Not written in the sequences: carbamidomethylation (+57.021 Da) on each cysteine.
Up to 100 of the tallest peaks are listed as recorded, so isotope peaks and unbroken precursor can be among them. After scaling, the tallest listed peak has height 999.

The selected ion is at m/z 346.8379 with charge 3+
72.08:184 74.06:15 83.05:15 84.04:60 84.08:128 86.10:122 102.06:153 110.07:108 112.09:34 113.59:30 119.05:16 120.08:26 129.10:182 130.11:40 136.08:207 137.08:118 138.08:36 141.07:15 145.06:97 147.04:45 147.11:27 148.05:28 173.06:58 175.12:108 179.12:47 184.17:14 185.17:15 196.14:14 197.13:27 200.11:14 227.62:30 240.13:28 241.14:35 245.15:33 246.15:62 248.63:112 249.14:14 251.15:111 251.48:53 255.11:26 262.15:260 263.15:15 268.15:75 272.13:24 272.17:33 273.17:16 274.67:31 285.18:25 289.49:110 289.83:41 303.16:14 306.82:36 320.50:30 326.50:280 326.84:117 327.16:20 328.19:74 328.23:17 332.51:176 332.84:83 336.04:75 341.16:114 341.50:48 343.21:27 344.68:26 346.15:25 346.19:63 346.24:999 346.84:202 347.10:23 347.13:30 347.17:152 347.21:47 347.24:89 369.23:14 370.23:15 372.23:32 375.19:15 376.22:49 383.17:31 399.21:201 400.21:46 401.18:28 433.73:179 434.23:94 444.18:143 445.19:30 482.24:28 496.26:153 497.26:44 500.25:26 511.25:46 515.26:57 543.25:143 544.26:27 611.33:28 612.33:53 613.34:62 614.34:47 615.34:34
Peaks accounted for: 72.08 (imm(V)), 84.04 (imm(E-H2O)), 102.06 (imm(E)), 110.07 (imm(H)), 112.09 (imm(R-NH3)), 145.06 (a1), 173.06 (b1), 175.12 (y1), 200.11 (y3^2), 248.63 (y4^2), 249.14 (y4^2 iso1), 251.15 (y6^3), 251.48 (y6^3 iso1), 262.15 (y2), 263.15 (y2 iso1), 289.49 (y7^3), 289.83 (y7^3 iso1), 341.16 (parent-NH3^3), 346.84 (parent^3), 347.17 (parent^3 iso1), 376.22 (y6^2), 399.21 (y3), 400.21 (y3 iso1), 433.73 (y7^2), 434.23 (y7^2 iso1), 444.18 (b3), 496.26 (y4), 515.26 (a4), 543.25 (b4), 544.26 (b4 iso1)
Possible sequences:
* (+43.01)-EDRVPHSR, good, 90%
Formula: C41H67N17O15
Theoretical neutral mass: 1037.5003 Da
Mass error: -8.1 ppm
Matched intensity: 41%
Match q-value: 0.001
From protein: Fibronectin (FN1, P02751)
Protein's organism: Homo sapiens
Precursor neutral mass: 1037.492 Da

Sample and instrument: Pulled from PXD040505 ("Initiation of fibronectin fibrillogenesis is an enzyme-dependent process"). Taxonomy: Homo sapiens. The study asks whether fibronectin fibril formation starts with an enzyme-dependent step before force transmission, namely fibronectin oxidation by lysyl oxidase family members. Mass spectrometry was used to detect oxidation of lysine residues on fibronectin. The protease here was trypsin. Spectra were acquired by HCD fragmentation.